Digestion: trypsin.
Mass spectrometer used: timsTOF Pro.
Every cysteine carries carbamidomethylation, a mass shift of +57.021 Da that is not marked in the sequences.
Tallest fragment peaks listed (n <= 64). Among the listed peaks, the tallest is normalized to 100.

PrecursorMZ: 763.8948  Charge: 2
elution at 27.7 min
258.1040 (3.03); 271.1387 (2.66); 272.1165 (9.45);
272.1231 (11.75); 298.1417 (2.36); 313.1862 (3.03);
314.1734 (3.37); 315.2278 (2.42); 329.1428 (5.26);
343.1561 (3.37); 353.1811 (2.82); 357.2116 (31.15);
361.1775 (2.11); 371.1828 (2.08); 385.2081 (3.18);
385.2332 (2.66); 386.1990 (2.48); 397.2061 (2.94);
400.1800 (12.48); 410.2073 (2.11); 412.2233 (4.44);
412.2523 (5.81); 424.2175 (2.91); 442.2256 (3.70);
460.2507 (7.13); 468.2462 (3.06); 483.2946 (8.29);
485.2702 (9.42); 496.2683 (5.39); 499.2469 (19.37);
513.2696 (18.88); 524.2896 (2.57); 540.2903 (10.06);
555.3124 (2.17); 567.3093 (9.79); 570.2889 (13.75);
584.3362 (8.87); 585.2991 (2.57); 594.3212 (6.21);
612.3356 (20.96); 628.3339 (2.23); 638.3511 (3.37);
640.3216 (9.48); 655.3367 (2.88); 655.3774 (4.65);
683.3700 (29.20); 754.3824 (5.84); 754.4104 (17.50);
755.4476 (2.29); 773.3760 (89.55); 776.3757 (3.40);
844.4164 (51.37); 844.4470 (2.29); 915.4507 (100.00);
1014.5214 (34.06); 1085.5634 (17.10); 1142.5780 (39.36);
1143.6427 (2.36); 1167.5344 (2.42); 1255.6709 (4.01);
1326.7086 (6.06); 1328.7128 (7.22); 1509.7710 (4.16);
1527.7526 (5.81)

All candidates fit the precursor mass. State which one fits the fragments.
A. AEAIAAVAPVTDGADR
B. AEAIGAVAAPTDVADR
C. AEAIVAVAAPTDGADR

Answer: B
Compare the matched b and y ions: 7 for A, 18 for B and 8 for C.

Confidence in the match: very strong, 99%
Peak annotations:
272.1231	b3
313.1862	int. AIGA
314.1734	int. EAI
357.2116	a4
361.1775	y3
385.2081	b4
424.2175	b5-H2O
442.2256	b5
460.2507	y4
485.2702	a6
499.2469	y10-NH3^2
513.2696	b6
584.3362	a7
594.3212	b7-H2O
612.3356	b7
628.3339	y13^2
655.3367	y14-NH3^2
655.3774	a8
683.3700	b8
754.4104	b9
773.3760	y7
844.4164	y8
915.4507	y9
1014.5214	y10
1085.5634	y11
1142.5780	y12
1255.6709	y13
1326.7086	y14